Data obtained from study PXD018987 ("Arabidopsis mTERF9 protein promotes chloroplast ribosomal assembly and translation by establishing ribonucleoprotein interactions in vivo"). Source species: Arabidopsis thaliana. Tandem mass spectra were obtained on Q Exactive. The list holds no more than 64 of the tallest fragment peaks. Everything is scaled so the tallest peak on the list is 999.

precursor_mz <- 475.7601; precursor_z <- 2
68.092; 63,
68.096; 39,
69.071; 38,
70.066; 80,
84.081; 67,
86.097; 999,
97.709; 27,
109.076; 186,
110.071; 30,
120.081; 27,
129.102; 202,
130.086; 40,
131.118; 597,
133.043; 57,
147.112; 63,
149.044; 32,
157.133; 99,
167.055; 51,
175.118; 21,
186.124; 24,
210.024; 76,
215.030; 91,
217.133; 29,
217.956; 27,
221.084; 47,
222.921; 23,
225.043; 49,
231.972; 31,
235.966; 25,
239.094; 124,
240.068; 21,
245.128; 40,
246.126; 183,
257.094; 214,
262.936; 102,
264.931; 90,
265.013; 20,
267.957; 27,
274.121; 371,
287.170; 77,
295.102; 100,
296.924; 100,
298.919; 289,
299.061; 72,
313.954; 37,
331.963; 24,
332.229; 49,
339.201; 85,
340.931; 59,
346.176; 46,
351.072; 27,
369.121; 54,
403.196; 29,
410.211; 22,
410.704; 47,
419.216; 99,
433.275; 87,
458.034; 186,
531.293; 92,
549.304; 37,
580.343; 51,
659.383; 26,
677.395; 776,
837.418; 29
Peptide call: IC[Carbamidomethyl]PFTGKK
Confidence: very strong, 99%
Calculated mass: 949.5055 Da
Bond coverage: 6 of 7
Precursor neutral mass: 949.506 Da
Fragment assignments: y1 at 147.112, y3 at 332.229, y4 at 433.275, y5 at 580.343, y6 at 677.395, y6(2+) at 339.201, y7 at 837.418, y7(2+) at 419.216, b2 at 274.121, y1-H2O at 129.102, y1-NH3 at 130.086, y6-H2O at 659.383, y7-H2O(2+) at 410.211, y7-NH3(2+) at 410.704, a2 at 246.126, internal GK at 186.124, internal PF-CO at 217.133, internal PF at 245.128, internal TGK at 287.170, internal PFT at 346.176, internal PFTG at 403.196, internal PFTGK at 531.293, imm P at 70.066, imm K-NH3 at 84.081, imm L/I at 86.097, imm F at 120.081, imm C(cam) at 133.043